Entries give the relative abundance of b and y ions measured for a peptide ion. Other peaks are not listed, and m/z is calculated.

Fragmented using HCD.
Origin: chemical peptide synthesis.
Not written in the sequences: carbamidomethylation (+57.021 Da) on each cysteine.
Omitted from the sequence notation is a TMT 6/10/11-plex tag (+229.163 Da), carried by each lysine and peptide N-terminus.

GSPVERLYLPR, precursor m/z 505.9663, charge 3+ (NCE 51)
<peaks>
175.119[50] (y1+);
272.172[23] (y2+);
287.192[18] (b1+);
374.224[100] (b2+);
385.256[6] (y3+);
428.248[25] (b6++);
471.276[5] (b3+);
484.790[3] (b7++);
523.311[1] (y8++);
548.319[13] (y4+);
566.322[2] (b8++);
570.345[18] (b4+);
661.403[11] (y5+);
671.390[7] (b10++);
699.387[10] (b5+)
</peaks>

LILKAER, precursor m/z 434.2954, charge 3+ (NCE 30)
<peaks>
175.119[75] (y1+);
304.162[1] (y2+);
343.254[12] (b1+);
366.732[2] (y4++);
375.199[3] (y3+);
423.274[7] (y5++);
456.338[15] (b2+);
463.844[46] (b4++);
479.816[21] (y6++);
499.362[34] (b5++);
563.884[100] (b6++);
569.422[4] (b3+);
845.541[2] (y5+);
958.625[1] (y6+)
</peaks>

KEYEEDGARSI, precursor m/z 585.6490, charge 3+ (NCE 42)
<peaks>
132.102[12] (y1+);
219.134[16] (y2+);
294.218[11] (b1++);
358.739[42] (b2++);
375.235[4] (y3+);
440.271[17] (b3++);
446.272[2] (y4+);
503.294[100] (y5+);
504.792[32] (b4++);
569.313[21] (b5++);
587.428[3] (b1+);
618.321[15] (y6+);
626.827[72] (b6++);
655.337[48] (b7++);
690.856[17] (b8++);
716.471[2] (b2+);
747.363[10] (y7+);
876.406[5] (y8+);
1039.469[7] (y9+);
1168.512[5] (y10+)
</peaks>

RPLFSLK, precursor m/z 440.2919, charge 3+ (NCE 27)
<peaks>
193.639[11] (b1++);
245.184[6] (y2++);
298.708[14] (b3++);
362.234[5] (y4++);
372.242[21] (b4++);
376.276[100] (y1+);
386.271[8] (b1+);
415.758[20] (b5++);
467.302[6] (y6++);
472.300[14] (b6++);
489.360[47] (y2+);
576.392[70] (y3+);
723.460[22] (y4+)
</peaks>

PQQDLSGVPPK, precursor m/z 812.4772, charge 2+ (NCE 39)
<peaks>
376.276[62] (y1+);
455.282[12] (b2+);
473.328[32] (y2+);
570.381[100] (y3+);
583.340[8] (b3+);
669.450[3] (y4+);
698.367[43] (b4+);
726.471[2] (y5+);
811.451[11] (b5+);
813.503[4] (y6+);
898.483[13] (b6+);
926.587[3] (y7+);
955.505[44] (b7+);
1054.573[31] (b8+)
</peaks>

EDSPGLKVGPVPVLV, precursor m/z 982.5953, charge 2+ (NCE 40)
<peaks>
231.170[22] (y2+);
359.213[20] (b1+);
427.292[15] (y4+);
474.240[90] (b2+);
561.272[29] (b3+);
593.348[78] (b7++);
625.426[8] (y10++);
642.882[45] (b8++);
658.325[2] (b4+);
671.393[100] (b9++);
715.346[13] (b5+);
719.919[29] (b10++);
769.453[78] (b11++);
817.980[4] (b12++);
828.430[21] (b6+);
867.514[13] (b13++);
924.056[3] (b14++);
1185.688[17] (b7+);
1284.756[6] (b8+);
1341.778[5] (b9+)
</peaks>

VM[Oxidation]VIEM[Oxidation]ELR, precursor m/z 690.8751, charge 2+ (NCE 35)
<peaks>
175.119[44] (y1+);
288.203[100] (y2+);
329.239[43] (b1+);
417.246[6] (y3+);
476.274[11] (b2+);
564.281[7] (y4+);
575.342[11] (b3+);
688.427[13] (b4+);
806.408[2] (y6+);
817.469[13] (b5+);
905.476[2] (y7+);
964.505[1] (b6+);
1052.511[1] (y8+);
1093.547[3] (b7+)
</peaks>